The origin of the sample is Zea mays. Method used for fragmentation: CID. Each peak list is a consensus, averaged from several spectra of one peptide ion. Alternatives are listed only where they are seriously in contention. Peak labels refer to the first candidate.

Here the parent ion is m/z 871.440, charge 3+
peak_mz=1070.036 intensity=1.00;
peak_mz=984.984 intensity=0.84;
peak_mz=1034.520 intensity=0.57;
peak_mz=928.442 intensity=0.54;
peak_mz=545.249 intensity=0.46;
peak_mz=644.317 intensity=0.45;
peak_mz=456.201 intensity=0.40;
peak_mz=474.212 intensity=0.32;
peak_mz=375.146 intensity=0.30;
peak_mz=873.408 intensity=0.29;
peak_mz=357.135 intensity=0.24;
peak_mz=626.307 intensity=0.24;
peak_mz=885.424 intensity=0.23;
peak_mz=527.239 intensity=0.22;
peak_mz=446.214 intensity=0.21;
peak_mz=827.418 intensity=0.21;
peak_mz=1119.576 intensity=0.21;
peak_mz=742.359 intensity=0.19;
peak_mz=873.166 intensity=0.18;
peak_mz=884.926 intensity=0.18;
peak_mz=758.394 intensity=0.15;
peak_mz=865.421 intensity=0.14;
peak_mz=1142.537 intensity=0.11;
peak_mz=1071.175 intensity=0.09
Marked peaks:
* 1142.537 = y10
* 742.359 = y13²⁺ +IVE
* 827.418 = y15²⁺ +GL
* 884.926 = y16²⁺ +D
* 928.442 = y17²⁺ +S
* 984.984 = y18²⁺ +I
* 1034.520 = y19²⁺ +V
* 1070.036 = y20²⁺ +A
* 1119.576 = y21²⁺ +V
* 375.146 = b4
* 474.212 = b5 +V
* 545.249 = b6 +A
* 644.317 = b7 +V
* 357.135 = b4-H2O
* 456.201 = b5-H2O
* 527.239 = b6-H2O
* 626.307 = b7-H2O
* 446.214 = a5
* 865.421 = parent-H2O³⁺
* 885.424 = y16²⁺+i
Potential peptides:
#1 SADTVAVISDGLIVESGTHDELLDR (0.90)
PTMs: none
Elemental formula: C110H182N30O43
Theoretical neutral mass: 2611.2977 Da
Cleavages seen: 9 of 24
Residues the ladder does not order: S1-T4, G11-L12, I13-E15, S16-R25